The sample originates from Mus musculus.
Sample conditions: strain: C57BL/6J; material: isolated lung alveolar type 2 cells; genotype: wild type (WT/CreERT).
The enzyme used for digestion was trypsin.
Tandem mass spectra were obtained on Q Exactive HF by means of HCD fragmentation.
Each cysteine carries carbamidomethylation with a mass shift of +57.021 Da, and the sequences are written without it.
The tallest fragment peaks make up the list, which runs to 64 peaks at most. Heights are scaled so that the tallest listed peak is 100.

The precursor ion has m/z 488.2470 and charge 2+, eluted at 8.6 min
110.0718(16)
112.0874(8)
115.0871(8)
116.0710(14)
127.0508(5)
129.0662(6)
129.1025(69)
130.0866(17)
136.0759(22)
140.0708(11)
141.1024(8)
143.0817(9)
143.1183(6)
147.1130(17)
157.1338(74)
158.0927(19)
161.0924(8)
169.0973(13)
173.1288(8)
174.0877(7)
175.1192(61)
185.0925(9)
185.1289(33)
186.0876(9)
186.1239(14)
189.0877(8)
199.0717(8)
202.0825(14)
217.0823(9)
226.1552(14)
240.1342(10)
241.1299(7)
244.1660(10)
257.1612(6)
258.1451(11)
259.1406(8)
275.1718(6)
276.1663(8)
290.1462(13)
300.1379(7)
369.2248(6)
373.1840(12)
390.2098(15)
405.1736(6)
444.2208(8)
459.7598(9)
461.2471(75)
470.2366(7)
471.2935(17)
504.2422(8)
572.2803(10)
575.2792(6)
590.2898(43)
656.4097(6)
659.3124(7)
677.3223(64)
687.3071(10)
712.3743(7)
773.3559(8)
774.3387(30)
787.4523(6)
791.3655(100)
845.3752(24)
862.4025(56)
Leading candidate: LANSEANTR
Match confidence: 99%
Other candidates: none found
Elemental formula: C38H66N14O16; Monoisotopic mass: 974.4781 Da; Precursor error: +1.4 ppm; Share of listed intensity explained: 62%; Bonds covered: 8 of 8; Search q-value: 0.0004; From protein: Pleckstrin homology domain-containing family F member 2 (Plekhf2, Q91WB4); Organism: Mus musculus; Observed mass: 974.479 Da; Residues the ladder does not order: none
Fragment assignments: y1 +R at 175.1192, y2 +T at 276.1663, y3 +N at 390.2098, y4 +A at 461.2471, y5 +E at 590.2898, y6 +S at 677.3223, y7 +N at 791.3655, y8 +A at 862.4025, b2 +LA at 185.1289, y1-NH3 at 158.0927, y2-NH3 at 259.1406, y3-NH3 at 373.1840, y4-NH3 at 444.2208, y5-H2O at 572.2803, y6-H2O at 659.3124, y7-H2O at 773.3559, y7-NH3 at 774.3387, y8-NH3 at 845.3752, a2 at 157.1338, internal NS-CO at 174.0877, internal AN at 186.0876, internal SE-CO at 189.0877, internal SE-H2O at 199.0717, internal NS at 202.0825, internal SE at 217.0823, R-NH3 immonium at 112.0874